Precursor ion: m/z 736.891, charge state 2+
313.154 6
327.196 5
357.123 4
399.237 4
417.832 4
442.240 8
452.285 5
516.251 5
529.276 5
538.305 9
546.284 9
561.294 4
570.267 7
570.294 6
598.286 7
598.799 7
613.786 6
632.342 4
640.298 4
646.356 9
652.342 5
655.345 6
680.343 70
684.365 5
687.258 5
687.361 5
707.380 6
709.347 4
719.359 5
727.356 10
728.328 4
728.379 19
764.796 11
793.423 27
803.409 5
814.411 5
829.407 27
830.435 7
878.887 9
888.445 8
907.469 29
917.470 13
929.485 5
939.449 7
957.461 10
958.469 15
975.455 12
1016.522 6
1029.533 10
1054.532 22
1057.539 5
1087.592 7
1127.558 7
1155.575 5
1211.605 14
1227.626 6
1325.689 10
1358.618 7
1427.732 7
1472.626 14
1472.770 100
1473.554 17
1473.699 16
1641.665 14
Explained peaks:
mz,ion
598.286,y11-17^2
652.342,a6
680.343,b6
728.379,precursor-17^2
793.423,b7
907.469,y8
929.485,b9-18
1054.532,y9
1155.575,y10
1325.689,y12
Peptide: FLGTFNIGPDHVR
Estimated confidence: 0.90
Alternatives: none
Chemical formula: C68H101N19O18; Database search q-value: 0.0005; Protein: VWFA domain-containing protein (A0A8C9XHF1); Precursor neutral mass: 1471.767 Da; Order not shown by the fragments: L2-G3, G8-R13

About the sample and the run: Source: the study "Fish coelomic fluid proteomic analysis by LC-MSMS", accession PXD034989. The protease used was trypsin. Spectra were acquired on timsTOF Pro.